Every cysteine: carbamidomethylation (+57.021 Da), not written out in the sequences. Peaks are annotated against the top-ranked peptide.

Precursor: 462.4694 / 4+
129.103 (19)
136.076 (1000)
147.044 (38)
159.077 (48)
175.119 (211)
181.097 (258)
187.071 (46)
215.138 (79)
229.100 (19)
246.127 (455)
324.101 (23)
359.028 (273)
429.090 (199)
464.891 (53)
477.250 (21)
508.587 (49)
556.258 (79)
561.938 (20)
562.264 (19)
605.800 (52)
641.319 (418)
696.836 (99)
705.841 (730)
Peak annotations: 175.12 (y1) | 477.25 (y7^2+) | 605.80 (y9^2+) | 641.32 (y10^2+) | 705.84 (y11^2+) | 508.59 (y12^3+) | 561.94 (y13^3+) | 324.10 (b2) | 696.84 (y11-18^2+) | 136.08 (Imm-Y)
Plausible peptides:
  YCIEAQERHEQLDR, probability 99%
Modifications: only the fixed ones | Molecular formula: C76H119N25O27S | Precursor error: +3.1 ppm | Share of listed intensity explained: 62% | Backbone bonds with an ion: 7 of 13 | Species: Pseudomonas putida

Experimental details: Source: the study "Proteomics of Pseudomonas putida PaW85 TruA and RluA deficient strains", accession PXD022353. Sample from Pseudomonas putida KT2440. Experimental condition: strain: PaW85 (KT2440 isogenic); material: whole cells; genotype: rluA deletion; medium: M9 glucose + casamino acids; time: mid-log phase. Proteins were subjected to digestion with trypsin. The instrument used was LTQ Orbitrap XL.